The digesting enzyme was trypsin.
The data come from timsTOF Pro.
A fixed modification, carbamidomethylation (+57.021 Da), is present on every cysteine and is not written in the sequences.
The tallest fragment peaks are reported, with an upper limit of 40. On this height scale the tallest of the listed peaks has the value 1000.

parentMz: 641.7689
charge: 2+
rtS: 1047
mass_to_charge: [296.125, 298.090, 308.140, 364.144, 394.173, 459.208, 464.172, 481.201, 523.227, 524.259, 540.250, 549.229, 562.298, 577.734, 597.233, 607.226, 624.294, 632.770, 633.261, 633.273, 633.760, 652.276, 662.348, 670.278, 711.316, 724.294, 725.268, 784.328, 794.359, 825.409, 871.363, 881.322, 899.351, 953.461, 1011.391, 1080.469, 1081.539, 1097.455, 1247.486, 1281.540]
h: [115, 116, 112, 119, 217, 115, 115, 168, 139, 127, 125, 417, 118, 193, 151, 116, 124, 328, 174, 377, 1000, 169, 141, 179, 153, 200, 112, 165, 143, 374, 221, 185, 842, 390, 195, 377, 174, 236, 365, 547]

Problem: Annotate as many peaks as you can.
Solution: {"394.173": "y3", "670.278": "y5", "784.328": "y6", "899.351": "y7", "1097.455": "y9", "549.229": "y9^2", "577.734": "y10^2", "523.227": "y4-18", "652.276": "y5-18", "481.201": "b5-18", "724.294": "b7-18", "725.268": "b7-17", "871.363": "b8-18", "632.770": "p-18^2", "633.261": "p-17^2", "633.273": "p-18^2 isotope"}

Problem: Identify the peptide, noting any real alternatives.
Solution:
1) QGPTDNEFSCK: 99%

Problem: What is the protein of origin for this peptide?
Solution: Coagulation factor VIII-like (f8, A0A8C9ZK44, Sander lucioperca), residues 1150 to 1160.

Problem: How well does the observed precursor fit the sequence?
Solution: A theoretical m/z of 641.7721 puts the error at -4.9 ppm.

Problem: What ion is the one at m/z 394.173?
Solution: It is y3 at m/z 394.173: the last 3 residues (SCK), charge 1+.

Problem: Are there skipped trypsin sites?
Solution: There are none.